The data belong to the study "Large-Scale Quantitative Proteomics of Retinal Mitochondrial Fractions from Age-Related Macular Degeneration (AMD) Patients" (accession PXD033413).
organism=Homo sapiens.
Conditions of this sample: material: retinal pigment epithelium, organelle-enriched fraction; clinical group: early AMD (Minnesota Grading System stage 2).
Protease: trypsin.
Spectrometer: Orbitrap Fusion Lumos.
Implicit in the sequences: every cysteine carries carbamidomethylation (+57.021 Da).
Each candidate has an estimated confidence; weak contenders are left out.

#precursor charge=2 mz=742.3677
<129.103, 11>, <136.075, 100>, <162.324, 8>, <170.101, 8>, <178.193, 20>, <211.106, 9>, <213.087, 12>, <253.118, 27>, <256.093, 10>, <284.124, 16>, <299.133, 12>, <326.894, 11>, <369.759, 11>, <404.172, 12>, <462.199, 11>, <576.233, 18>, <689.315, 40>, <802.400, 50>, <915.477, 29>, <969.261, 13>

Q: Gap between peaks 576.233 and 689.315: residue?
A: Subtraction gives 113.082, which matches the residue mass of leucine or isoleucine (L/I) (113.084).

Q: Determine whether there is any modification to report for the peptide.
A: Modifications to report: none.

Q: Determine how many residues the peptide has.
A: The peptide has 14 residues.

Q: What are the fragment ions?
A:
- 136.075: Imm-Y
- 213.087: b2
- 253.118: y2
- 284.124: b3
- 576.233: b5
- 689.315: b6
- 802.400: b7
- 915.477: b8

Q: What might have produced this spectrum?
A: {"DPAYELLITGGTYA": 0.99}

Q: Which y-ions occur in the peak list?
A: y2.